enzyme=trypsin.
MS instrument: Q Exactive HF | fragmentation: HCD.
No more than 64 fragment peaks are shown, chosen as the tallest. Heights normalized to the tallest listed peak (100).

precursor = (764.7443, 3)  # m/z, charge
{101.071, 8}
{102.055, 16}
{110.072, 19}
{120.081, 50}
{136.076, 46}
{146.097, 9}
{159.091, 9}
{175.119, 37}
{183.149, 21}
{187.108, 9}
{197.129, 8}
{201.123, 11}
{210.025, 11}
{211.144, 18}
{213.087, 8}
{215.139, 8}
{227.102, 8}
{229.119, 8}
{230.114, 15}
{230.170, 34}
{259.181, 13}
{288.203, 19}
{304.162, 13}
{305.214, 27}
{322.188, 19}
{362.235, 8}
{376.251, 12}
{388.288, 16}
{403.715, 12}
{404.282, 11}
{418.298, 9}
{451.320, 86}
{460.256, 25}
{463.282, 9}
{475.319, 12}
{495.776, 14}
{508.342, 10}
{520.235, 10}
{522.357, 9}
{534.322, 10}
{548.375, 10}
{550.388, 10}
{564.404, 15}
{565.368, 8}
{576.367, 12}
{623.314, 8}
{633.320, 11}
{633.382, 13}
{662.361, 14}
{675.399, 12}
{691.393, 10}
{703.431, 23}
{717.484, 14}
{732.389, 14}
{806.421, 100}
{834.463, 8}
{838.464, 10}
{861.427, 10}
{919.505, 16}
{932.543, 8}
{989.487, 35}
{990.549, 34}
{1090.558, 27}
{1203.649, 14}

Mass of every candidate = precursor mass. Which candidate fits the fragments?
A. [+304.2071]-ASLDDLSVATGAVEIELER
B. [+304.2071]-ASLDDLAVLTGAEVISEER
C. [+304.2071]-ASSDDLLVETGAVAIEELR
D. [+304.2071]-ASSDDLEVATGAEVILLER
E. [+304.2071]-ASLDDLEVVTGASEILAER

B

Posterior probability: 0.99
Marked peaks: 102.055 imm E, 175.119 y(1), 230.114 TGA internal, 304.162 y(2), 305.214 cleaved tag, 376.251 b(1), 463.282 b(2), 520.235 y(4), 548.375 a(3), 576.367 b(3), 633.320 y(5), 691.393 b(4), 732.389 y(6), 806.421 b(5), 861.427 y(7), 919.505 b(6), 989.487 y(9), 990.549 b(7)